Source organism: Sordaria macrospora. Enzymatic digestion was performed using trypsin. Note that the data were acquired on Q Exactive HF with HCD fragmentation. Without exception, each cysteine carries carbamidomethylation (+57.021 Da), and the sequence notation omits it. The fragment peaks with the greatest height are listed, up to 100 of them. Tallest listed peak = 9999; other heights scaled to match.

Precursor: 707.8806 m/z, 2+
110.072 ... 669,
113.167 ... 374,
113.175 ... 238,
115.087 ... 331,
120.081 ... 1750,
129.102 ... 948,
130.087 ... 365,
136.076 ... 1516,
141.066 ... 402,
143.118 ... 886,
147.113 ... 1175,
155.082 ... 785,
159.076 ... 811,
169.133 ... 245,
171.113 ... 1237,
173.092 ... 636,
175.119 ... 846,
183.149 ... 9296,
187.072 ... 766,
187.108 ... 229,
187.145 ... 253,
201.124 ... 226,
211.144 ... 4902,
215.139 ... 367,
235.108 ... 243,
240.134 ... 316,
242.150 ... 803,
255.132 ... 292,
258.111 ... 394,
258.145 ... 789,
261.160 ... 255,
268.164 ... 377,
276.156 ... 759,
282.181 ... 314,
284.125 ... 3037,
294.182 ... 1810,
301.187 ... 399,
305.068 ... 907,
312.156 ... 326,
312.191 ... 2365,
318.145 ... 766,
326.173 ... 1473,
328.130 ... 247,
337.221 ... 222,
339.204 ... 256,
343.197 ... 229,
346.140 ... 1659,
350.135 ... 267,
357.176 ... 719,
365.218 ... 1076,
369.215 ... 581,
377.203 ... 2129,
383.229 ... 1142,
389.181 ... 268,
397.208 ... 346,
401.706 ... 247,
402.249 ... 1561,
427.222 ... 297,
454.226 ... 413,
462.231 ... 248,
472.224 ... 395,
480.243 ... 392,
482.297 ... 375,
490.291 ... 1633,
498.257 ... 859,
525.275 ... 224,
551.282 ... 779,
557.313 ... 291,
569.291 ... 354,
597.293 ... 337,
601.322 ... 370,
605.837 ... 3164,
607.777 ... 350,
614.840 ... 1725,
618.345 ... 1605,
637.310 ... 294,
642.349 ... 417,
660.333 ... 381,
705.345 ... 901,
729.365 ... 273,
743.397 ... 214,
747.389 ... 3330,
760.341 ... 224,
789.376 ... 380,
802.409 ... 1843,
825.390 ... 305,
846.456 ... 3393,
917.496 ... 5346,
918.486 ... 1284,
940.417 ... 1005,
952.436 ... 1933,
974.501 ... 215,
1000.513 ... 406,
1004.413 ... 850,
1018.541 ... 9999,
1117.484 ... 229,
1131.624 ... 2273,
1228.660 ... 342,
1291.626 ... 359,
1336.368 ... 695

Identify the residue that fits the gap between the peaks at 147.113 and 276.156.
A difference of 129.043 is observed; it matches glutamate (E), residue mass 129.043.

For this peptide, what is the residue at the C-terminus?
K, lysine.

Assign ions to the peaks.
147.113 y1, 276.156 y2, 377.203 y3, 490.291 y4, 618.345 y5, 747.389 y6, 846.456 y7, 917.496 y8, 1018.541 y9, 1131.624 y10, 614.840 y11++, 187.072 b2, 284.125 b3, 397.208 b4, 498.257 b5, 569.291 b6, 129.102 y1-H2O, 130.087 y1-NH3, 258.145 y2-H2O, 601.322 y5-NH3, 557.313 y10-H2O++, 605.837 y11-H2O++, 480.243 b5-H2O, 551.282 b6-H2O, 159.076 a2, 369.215 a4, 143.118 int(AV-CO), 155.082 int(TA-H2O), 171.113 int(AV), 173.092 int(TA), 183.149 int(PL-CO), 187.145 int(LT-CO), 211.144 int(PL), 215.139 int(LT), 242.150 int(QL), 294.182 int(PLT-H2O), 312.191 int(PLT), 326.173 int(DPL), 343.197 int(QLT), 357.176 int(VEQ), 383.229 int(PLTA), 427.222 int(DPLT), 482.297 int(PLTAV)

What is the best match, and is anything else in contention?
ADPLTAVEQLTEK, probability 0.99

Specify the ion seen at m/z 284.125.
The annotation at m/z 284.125 is b3, which stands for the first 3 residues (ADP), charge 1+.